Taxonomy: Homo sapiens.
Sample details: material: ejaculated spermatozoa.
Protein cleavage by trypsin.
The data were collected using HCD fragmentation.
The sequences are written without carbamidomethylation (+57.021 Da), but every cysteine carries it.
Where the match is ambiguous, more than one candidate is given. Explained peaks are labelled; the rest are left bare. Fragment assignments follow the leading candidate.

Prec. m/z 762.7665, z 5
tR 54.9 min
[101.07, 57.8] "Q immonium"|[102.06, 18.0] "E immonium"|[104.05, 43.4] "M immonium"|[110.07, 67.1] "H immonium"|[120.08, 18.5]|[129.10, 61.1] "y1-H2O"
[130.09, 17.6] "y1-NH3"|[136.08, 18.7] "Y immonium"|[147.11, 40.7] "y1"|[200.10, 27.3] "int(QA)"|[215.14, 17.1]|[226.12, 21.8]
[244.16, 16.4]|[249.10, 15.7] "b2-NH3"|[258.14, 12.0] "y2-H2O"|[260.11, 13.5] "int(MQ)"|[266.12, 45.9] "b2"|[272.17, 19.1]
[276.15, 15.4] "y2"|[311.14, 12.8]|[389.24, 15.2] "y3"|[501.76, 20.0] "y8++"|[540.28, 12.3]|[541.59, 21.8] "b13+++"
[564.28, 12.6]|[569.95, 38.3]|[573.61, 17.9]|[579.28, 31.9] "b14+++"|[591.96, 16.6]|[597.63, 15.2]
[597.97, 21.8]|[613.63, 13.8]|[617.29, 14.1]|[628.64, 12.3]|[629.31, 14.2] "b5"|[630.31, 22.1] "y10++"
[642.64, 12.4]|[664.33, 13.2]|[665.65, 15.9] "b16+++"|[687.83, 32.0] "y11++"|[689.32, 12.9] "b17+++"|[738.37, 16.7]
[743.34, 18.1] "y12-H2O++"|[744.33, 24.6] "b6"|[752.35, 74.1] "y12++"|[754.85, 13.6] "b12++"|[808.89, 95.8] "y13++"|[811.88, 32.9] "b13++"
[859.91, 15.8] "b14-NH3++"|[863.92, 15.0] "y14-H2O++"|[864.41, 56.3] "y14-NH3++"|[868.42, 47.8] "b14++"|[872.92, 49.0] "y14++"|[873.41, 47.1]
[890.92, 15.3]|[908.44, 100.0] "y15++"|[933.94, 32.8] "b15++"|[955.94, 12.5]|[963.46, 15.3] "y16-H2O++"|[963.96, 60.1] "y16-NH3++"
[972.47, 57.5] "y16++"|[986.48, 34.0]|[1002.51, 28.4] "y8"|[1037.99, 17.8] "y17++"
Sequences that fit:
* HQYSIDELKHQENLMQAQLEDEQAQREELEK (99%)
Formula: C160H253N47O59S; Calculated monoisotopic mass: 3808.7962 Da; Mass error: -0.0 ppm; Explained intensity: 76%; Bond coverage: 17 of 30; From protein: Dynein regulatory complex subunit 3 (DRC3, Q9H069); Position in protein: 205-235; Neutral mass: 3808.796 Da; Residues the ladder does not order: H1-Q2, Y3-I5, E7-E12, E22-Q23, A24-E28